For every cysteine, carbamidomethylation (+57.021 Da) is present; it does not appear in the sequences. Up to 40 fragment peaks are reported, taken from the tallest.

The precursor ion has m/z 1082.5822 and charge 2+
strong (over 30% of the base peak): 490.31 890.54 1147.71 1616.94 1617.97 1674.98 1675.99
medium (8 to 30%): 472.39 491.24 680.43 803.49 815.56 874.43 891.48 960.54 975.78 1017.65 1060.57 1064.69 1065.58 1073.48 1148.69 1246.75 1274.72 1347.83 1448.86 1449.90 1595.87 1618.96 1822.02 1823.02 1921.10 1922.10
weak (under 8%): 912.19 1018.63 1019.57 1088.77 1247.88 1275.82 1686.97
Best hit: TIKFPETTVAGEPITTYAPK
Assignment confidence: 0.99
Mods: none
Theoretical neutral mass: 2163.1463 Da
Error: +1.6 ppm
Matched intensity: 73%
Bonds covered: 13 of 19
Precursor neutral mass: 2163.150 Da
Ions assigned:
b4-H2O: 472.39
b4: 490.31
b4 isotope: 491.24
y6: 680.43
y8: 890.54
y8 isotope: 891.48
y18++: 975.78
b9: 1017.65
b9 isotope: 1018.63
y9: 1019.57
parent-H2O++: 1073.48
b10: 1088.77
y11: 1147.71
y11 isotope: 1148.69
y12: 1246.75
y12 isotope: 1247.88
b12: 1274.72
b12 isotope: 1275.82
y13: 1347.83
y14: 1448.86
y14 isotope: 1449.90
y16: 1674.98
y16 isotope: 1675.99
b16: 1686.97
y17: 1822.02
y17 isotope: 1823.02
b18: 1921.10
b18 isotope: 1922.10

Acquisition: Source species: Cutibacterium granulosum DSM 20700. The digesting enzyme was trypsin. Mass spectrometer Orbitrap Fusion Lumos, fragmentation CID. MS2 resolution: low (0.5 m/z tolerance).